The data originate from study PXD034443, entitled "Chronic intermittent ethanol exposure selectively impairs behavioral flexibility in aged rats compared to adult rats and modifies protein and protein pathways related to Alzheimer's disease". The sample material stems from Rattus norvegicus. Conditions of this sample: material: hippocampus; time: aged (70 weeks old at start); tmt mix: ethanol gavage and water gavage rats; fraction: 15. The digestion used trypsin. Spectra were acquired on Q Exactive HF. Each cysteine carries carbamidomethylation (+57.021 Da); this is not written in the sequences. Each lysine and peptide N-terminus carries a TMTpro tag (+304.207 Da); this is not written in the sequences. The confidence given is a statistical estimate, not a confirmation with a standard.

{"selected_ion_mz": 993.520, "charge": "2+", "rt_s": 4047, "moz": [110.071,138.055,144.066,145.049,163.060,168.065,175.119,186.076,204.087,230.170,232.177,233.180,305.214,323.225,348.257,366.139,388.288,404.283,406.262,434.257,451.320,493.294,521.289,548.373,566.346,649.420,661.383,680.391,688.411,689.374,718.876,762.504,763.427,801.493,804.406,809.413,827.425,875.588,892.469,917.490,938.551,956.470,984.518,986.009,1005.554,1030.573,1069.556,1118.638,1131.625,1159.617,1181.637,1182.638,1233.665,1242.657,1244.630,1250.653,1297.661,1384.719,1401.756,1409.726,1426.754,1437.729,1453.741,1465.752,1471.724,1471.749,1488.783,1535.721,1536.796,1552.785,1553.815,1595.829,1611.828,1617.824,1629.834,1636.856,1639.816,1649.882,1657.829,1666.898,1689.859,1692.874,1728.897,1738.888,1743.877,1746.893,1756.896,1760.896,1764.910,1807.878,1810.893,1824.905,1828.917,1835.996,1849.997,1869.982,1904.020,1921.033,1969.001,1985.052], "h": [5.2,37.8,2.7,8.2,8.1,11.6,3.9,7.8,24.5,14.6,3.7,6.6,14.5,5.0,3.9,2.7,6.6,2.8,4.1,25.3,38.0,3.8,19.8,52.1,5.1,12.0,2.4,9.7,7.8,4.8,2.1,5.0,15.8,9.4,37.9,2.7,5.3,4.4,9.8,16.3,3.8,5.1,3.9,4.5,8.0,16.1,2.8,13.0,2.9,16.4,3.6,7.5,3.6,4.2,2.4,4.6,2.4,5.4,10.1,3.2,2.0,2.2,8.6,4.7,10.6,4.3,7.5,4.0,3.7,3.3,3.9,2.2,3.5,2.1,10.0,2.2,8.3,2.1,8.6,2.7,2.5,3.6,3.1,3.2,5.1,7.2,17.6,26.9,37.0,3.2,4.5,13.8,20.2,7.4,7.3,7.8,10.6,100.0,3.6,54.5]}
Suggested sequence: ESPADLLEM[Oxidation]NDK [99%]
Chemical formula: C72[13C]14H142N16[15N]4O30S
Explained intensity: 33%
Bonds covered: 10 of 11
Protein match: Reticulon-3 (Rtn3, Q6RJR6)
Observed mass: 1985.025 Da
Ion assignments: 305.21 = cleaved tag, 406.26 = a1, 434.26 = b1, 451.32 = y1, 493.29 = a2, 521.29 = b2, 566.35 = y2, 661.38 = a4, 680.39 = y3, 689.37 = b4, 763.43 = y4-CH4SO, 804.41 = b5, 809.41 = y4-H2O, 827.43 = y4, 892.47 = y5-CH4SO, 917.49 = b6, 956.47 = y5, 984.52 = parent-H2O 2+, 1005.55 = y6-CH4SO, 1030.57 = b7, 1069.56 = y6, 1118.64 = y7-CH4SO, 1131.63 = a8, 1159.62 = b8, 1182.64 = y7, 1233.67 = y8-CH4SO, 1242.66 = b9-CH4SO, 1297.66 = y8, 1401.76 = y10-CH4SO, 1465.75 = y10, 1471.72 = b11-CH4SO, 1488.78 = y11-CH4SO, 1535.72 = b11, 1552.79 = y11